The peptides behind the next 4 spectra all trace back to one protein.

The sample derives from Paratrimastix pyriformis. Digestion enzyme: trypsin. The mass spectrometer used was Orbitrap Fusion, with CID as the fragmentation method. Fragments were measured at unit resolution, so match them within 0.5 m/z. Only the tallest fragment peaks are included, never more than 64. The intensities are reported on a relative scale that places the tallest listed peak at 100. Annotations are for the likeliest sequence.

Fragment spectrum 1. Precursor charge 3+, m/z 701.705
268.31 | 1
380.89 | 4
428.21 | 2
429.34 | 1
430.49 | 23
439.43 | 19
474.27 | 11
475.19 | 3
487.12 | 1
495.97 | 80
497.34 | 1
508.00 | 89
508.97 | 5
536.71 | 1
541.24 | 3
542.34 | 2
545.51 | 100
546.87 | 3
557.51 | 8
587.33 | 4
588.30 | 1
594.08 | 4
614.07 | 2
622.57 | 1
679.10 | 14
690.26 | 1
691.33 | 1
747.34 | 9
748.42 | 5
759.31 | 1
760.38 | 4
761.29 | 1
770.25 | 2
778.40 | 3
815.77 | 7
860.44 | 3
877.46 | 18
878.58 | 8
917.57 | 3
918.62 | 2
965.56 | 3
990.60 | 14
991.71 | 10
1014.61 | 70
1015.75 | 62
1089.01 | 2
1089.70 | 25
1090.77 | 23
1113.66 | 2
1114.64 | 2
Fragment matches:
474.27 → y4
587.33 → y5 +L
747.34 → y6 +C[Carbamidomethyl]
917.57 → y8 +GI
1014.61 → y9 +P
508.00 → y9²⁺
1113.66 → y10 +V
557.51 → y10²⁺
778.40 → b5
877.46 → b6 +V
439.43 → b6²⁺
990.60 → b7 +L
495.97 → b7²⁺
1089.70 → b8 +V
545.51 → b8²⁺
594.08 → b9²⁺ +P
679.10 → b11²⁺ +GI
760.38 → b5-H2O
475.19 → y4 13C
588.30 → y5 13C
748.42 → y6 13C
761.29 → b5-H2O 13C
878.58 → b6 13C
918.62 → y8 13C
991.71 → b7 13C
1114.64 → y10 13C
Potential peptides:
* [TMT6plex]-SMNESVLVPGIC[Carbamidomethyl]LPMAR [very high]

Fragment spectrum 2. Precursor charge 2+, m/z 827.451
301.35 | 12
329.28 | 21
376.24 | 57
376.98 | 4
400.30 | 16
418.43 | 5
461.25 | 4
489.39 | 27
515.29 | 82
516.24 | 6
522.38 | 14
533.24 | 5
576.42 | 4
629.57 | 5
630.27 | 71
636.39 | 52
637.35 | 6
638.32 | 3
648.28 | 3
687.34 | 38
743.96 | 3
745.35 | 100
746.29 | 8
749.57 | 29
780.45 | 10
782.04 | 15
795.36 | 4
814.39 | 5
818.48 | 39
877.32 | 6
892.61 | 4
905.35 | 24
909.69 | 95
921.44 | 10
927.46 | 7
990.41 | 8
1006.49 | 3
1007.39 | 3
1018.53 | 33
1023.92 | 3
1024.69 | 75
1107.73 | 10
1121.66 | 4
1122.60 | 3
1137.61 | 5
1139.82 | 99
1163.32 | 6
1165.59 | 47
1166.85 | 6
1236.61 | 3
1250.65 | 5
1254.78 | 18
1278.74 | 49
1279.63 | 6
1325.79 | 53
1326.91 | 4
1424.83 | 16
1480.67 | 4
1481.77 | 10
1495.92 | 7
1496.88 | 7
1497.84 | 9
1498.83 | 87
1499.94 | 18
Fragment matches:
376.24 → y1 +K[TMT6plex]
489.39 → y2 +I
636.39 → y3 +F
749.57 → y4 +I
909.69 → y5 +C[Carbamidomethyl]
1024.69 → y6 +D
1139.82 → y7 +D
1254.78 → y8 +D
1325.79 → y9 +A
329.28 → b1 +[TMT6plex]-V
400.30 → b2 +A
515.29 → b3 +D
630.27 → b4 +D
745.35 → b5 +D
905.35 → b6 +C[Carbamidomethyl]
1018.53 → b7 +I
1165.59 → b8 +F
1278.74 → b9 +I
892.61 → y5-NH3
1006.49 → y6-H2O
1121.66 → y7-H2O
1236.61 → y8-H2O
301.35 → a1
1137.61 → a8
1250.65 → a9
818.48 → prec-H2O²⁺
516.24 → b3 13C
637.35 → y3 13C
746.29 → b5 13C
1279.63 → b9 13C
1326.91 → y9 13C
Potential peptides:
* [TMT6plex]-VADDDC[Carbamidomethyl]IFIK[TMT6plex] [very high]

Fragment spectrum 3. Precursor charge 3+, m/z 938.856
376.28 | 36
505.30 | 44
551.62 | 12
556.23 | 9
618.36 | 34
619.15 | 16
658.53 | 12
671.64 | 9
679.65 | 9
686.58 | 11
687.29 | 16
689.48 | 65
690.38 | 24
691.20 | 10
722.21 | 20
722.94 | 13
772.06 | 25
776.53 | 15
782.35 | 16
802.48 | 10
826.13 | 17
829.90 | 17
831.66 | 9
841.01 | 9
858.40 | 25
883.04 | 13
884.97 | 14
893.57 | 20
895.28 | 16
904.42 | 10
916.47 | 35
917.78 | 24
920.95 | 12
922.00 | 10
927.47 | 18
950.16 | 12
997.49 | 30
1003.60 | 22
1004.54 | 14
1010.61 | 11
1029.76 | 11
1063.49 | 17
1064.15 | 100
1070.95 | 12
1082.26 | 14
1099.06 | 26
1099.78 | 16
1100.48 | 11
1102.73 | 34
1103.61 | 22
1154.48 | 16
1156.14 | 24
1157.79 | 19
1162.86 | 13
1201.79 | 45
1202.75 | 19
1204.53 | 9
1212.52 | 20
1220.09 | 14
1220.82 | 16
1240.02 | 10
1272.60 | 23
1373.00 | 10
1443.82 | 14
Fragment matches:
376.28 → y1 +K[TMT6plex]
505.30 → y2 +E
618.36 → y3 +L
689.48 → y4 +A
802.48 → y5 +I
916.47 → y6 +N
1029.76 → y7 +L
1157.79 → y9 +GA
1272.60 → y10 +D
904.42 → b6
1003.60 → b7 +V
1102.73 → b8 +V
1201.79 → b9 +V
1443.82 → b13
772.06 → b14²⁺ +V
829.90 → b15²⁺ +D
893.57 → b17²⁺ +GA
950.16 → b18²⁺ +L
1063.49 → b20²⁺ +NI
1099.06 → b21²⁺ +A
1220.09 → b23²⁺ +LE
722.21 → y12²⁺ or b13²⁺
690.38 → y4 13C
1004.54 → b7 13C
1103.61 → b8 13C
1202.75 → b9 13C
Potential peptides:
* [TMT6plex]-TLESDEVVVGGGAVDGALNIALEK[TMT6plex] [very high]

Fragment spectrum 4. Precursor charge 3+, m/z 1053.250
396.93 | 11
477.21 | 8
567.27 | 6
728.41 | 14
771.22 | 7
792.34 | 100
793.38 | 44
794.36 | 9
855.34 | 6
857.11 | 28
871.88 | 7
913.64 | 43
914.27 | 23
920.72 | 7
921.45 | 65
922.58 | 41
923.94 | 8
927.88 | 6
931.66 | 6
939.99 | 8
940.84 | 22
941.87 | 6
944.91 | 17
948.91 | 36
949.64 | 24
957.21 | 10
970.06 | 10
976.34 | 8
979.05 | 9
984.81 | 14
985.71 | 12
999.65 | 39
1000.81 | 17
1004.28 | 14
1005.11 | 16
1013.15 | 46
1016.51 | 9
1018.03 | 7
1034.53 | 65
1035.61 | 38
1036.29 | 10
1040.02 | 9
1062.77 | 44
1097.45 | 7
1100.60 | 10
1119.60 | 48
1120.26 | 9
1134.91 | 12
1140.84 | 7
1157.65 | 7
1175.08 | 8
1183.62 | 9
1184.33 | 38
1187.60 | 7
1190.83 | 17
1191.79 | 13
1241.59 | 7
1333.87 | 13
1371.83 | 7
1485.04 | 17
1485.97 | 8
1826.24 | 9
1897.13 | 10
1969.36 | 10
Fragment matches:
477.21 → y2 +TK[TMT6plex]
792.34 → y5 +PAM[Oxidation]
396.93 → y5²⁺
921.45 → y6 +E
1034.53 → y7 +L
567.27 → y8²⁺ +V
1190.83 → y9 +G
999.65 → b7
1100.60 → b8 +T
1157.65 → b9 +G
1485.04 → b12 +DVI
857.11 → b14²⁺ +NN
1826.24 → b15 +L
913.64 → b15²⁺
1897.13 → b16 +A
948.91 → b16²⁺
984.81 → b17²⁺ +A
1013.15 → b18²⁺ +G
1062.77 → b19²⁺ +V
1119.60 → b20²⁺ +L
1183.62 → b21²⁺ +E
1016.51 → y7-H2O
939.99 → b16-H2O²⁺
1004.28 → b18-H2O²⁺
793.38 → y5 13C
922.58 → y6 13C
1000.81 → b7 13C
1035.61 → y7 13C
1191.79 → y9 13C
1485.97 → b12 13C
Potential peptides:
* [TMT6plex]-WSGLNLVTGDVINNLAAGVLEPAM[Oxidation]TK[TMT6plex] [very high]

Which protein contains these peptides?
T-complex protein 1 subunit alpha (PAPYR_5916, A0ABQ8UGI0).

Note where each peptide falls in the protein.
SMNESVLVPGICLPMAR (591-607), VADDDCIFIK (744-753), TLESDEVVVGGGAVDGALNIALEK (790-813), WSGLNLVTGDVINNLAAGVLEPAMTK (874-899).

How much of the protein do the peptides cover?
Residues covered: 77; residues in the protein: 933; coverage: 8%.